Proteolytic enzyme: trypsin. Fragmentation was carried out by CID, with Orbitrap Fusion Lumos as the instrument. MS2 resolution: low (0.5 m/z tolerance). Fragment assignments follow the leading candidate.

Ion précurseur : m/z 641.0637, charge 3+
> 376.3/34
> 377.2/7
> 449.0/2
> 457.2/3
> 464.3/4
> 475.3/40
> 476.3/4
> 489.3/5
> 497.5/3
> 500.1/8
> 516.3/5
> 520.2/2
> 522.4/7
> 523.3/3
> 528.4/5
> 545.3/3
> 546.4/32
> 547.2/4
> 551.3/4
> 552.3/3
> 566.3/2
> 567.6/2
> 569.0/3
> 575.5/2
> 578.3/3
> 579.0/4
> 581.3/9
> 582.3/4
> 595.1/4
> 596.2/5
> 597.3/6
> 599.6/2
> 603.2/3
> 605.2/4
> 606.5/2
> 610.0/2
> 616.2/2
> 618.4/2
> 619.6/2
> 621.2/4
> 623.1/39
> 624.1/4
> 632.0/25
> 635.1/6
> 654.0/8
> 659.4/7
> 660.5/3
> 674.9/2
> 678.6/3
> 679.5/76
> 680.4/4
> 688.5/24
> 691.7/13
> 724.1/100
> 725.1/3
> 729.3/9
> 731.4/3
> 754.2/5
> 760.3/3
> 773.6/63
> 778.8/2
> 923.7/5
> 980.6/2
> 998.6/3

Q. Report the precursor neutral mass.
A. Subtract 1.00728 from the m/z and multiply the result by 3: 1920.169 Da.

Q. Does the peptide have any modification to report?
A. Yes. Modification list: a TMT 6/10/11-plex tag on the N-terminus and a TMT 6/10/11-plex tag on K14.

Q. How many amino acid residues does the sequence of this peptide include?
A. The peptide has 14 residues.

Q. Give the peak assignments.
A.
376.3 → y1
377.2 → y1+i
475.3 → y2
476.3 → y2+i
546.4 → y3
547.2 → y3+i
581.3 → b9(2+)
623.1 → b10-H2O(2+)
632.0 → b10(2+)
659.4 → y4
660.5 → y4+i
679.5 → b11-H2O(2+)
688.5 → b11(2+)
724.1 → b12(2+)
729.3 → b5
773.6 → b13(2+)
998.6 → b8

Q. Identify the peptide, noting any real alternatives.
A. {"(+229.16)-IDISAVVAYTIAVK(+229.16)": "99%"}

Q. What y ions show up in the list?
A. y1, y2, y3 and y4.

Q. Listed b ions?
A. b5, b8, b9, b10, b11, b12 and b13.

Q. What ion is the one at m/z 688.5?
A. The m/z 688.5 peak is b11(2+), meaning the first 11 residues (IDISAVVAYTI), charge 2+.